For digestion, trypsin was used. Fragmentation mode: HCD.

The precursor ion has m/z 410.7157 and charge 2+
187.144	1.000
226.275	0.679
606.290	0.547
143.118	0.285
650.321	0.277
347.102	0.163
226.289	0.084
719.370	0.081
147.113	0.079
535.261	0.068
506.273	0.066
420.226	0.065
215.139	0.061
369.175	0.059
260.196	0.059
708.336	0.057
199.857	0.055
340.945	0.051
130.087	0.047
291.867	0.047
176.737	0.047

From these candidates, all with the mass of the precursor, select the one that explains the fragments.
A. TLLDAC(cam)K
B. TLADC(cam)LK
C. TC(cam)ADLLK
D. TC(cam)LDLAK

B
Ion types: b and y; matched: 4 for A, 6 for B, 3 for C and 2 for D.

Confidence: secure
Assigned peaks: {"187.14": "a2", "606.29": "y5", "347.10": "internal ADC(cam)", "719.37": "y6", "147.11": "y1", "420.23": "y3", "215.14": "b2", "260.20": "y2", "130.09": "y1-NH3"}